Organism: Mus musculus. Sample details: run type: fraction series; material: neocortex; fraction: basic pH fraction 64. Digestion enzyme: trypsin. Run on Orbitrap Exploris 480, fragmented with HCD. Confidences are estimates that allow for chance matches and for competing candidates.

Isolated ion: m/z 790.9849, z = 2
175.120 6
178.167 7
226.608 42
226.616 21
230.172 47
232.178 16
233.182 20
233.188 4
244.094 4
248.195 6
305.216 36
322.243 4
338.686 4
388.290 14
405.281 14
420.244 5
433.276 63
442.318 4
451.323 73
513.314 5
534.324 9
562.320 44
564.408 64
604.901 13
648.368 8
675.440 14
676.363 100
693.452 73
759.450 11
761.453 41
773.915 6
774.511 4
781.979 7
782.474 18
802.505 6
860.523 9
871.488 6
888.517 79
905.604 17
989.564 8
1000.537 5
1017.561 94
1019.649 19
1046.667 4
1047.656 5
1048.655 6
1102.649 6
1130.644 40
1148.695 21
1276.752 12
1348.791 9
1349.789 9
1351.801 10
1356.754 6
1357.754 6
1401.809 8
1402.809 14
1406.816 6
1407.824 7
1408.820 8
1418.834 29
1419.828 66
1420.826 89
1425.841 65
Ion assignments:
ion	m/z
int. EN	244.094
tag ion	305.216
a1	405.281
b1	433.276
y1	451.323
a2	534.324
b2	562.320
y2	564.408
a3	648.368
y3-H2O	675.440
b3	676.363
y3	693.452
y4-H2O	774.511
precursor-H2O++	781.979
precursor-NH3++	782.474
a5	860.523
b5-NH3	871.488
b5	888.517
y5	905.604
a6	989.564
b6-NH3	1000.537
b6	1017.561
y6	1019.649
a7	1102.649
b7	1130.644
y7	1148.695
Top hit: (+304.21)-QENIVELK(+304.21)
Estimated probability: 98%
PTMs: a TMTpro tag on the N-terminus and a TMTpro tag on K8; Formula: C58[13C]14H123N13[15N]4O21; Theoretical neutral mass: 1579.9431 Da; Mass error: +7.7 ppm; Intensity explained: 57%; Bond coverage: 6 of 7; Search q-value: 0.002; Observed mass: 1579.955 Da; Order not shown by the fragments: I4-V5